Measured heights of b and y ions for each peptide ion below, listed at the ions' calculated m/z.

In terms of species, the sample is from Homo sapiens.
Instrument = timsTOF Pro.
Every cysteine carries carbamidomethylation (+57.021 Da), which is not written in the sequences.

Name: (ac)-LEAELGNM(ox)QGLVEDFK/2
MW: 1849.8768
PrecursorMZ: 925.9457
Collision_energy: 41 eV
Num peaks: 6
409.208 59 y3
538.251 29 y4
637.319 48 y5
807.425 100 y7
935.483 27 y8
1313.641 41 b12

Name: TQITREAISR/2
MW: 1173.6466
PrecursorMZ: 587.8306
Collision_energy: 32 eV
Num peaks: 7
262.151 59 y2
343.198 67 b3
375.235 84 y3
446.272 100 y4
832.464 76 y7
913.510 32 b8
945.548 56 y8

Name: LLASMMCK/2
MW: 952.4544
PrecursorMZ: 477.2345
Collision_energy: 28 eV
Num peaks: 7
307.143 72 y2
438.184 75 y3
516.285 74 b5
569.224 59 y4
656.256 27 y5
727.294 100 y6
840.378 89 y7

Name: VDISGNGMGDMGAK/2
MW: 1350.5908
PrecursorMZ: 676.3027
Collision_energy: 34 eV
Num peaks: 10
328.187 100 b3
578.260 53 y6
643.305 81 b7
709.301 70 y7
766.322 83 y8
880.365 34 y9
937.387 90 y10
1024.419 57 y11
1137.503 81 y12
1252.530 34 y13

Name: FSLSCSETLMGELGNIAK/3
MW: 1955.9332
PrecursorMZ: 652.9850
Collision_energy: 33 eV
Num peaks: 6
502.298 57 y5
615.382 65 y6
744.425 74 y7
801.446 100 y8
932.487 68 y9
1025.461 83 b9

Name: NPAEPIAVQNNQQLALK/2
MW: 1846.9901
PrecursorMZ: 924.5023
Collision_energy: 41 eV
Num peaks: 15
283.140 70 b3
331.234 68 y3
412.183 96 b4
444.318 35 y4
622.320 70 b6
693.357 50 b7
700.435 21 y6
792.425 33 b8
928.521 59 y8
1034.526 41 b10
1056.580 66 y9
1155.648 42 y10
1226.685 100 y11
1339.769 84 y12
1436.822 20 y13

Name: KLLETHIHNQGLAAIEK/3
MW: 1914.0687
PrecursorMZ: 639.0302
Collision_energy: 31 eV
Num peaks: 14
276.155 53 y2
531.314 39 y5
540.793 72 y10²⁺
701.419 18 y7
728.407 81 b13²⁺
763.926 6 b14²⁺
780.910 64 y14²⁺
835.504 100 b7
837.452 60 y15²⁺
884.989 26 b16²⁺
893.994 47 y16²⁺
943.521 13 y9
1080.580 32 y10
1330.723 5 y12

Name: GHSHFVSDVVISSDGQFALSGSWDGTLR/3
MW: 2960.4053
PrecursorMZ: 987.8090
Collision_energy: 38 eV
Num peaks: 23
566.247 53 b5
589.801 77 b11²⁺
665.315 39 b6
762.857 100 b15²⁺
826.887 82 b16²⁺
834.410 31 y7
891.432 46 y8
892.416 45 y17²⁺
900.421 58 b17²⁺
935.940 62 b18²⁺
966.443 59 b9
978.464 34 y9
992.482 45 b19²⁺
1035.998 87 b20²⁺
1065.511 56 b10
1091.548 52 y10
1149.056 53 y22²⁺
1162.585 67 y11
1178.595 40 b11
1258.578 45 b24²⁺
1265.627 34 b12
1309.654 44 y12
1337.612 43 b26²⁺

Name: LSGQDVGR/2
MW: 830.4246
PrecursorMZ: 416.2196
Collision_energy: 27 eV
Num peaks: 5
331.209 46 y3
446.236 41 y4
574.294 32 y5
631.316 57 y6
718.348 100 y7

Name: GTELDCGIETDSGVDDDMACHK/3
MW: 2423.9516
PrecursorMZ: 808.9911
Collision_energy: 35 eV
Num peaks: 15
381.157 79 y6²⁺
515.240 44 y4
516.230 75 b5
617.745 66 y11²⁺
676.261 83 b6
761.307 68 y6
790.304 54 y14²⁺
876.334 49 y7
955.372 38 y17²⁺
991.361 61 y8
1012.885 100 y18²⁺
1069.427 60 y19²⁺
1090.429 25 y9
1133.948 35 y20²⁺
1147.451 8 y10

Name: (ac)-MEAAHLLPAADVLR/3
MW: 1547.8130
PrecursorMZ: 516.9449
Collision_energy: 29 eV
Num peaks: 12
288.203 79 y2
374.138 58 b3
387.271 99 y3
445.175 71 b4
573.336 53 y5
582.234 50 b5
644.373 13 y6
695.318 41 b6
741.425 100 y7
808.402 44 b7
854.509 41 y8
967.594 83 y9

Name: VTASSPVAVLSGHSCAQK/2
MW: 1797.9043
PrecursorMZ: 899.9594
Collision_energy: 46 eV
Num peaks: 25
272.160 36 b3
346.208 31 y3
359.193 23 b4
446.225 38 b5
506.239 34 y4
543.277 20 b6
593.271 100 y5
642.346 35 b7
713.383 33 b8
730.330 43 y6
787.352 69 y7
812.451 31 b9
874.384 81 y8
925.535 27 b10
987.468 57 y9
1069.589 28 b12
1086.536 33 y10
1157.573 26 y11
1256.642 19 y12
1293.680 7 b14
1353.694 44 y13
1440.726 15 y14
1453.710 21 b15
1524.748 12 b16
1527.758 14 y15

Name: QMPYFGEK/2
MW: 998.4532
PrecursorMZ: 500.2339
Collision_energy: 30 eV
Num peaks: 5
333.177 71 y3
480.245 90 y4
643.309 50 y5
740.361 100 y6
871.402 20 y7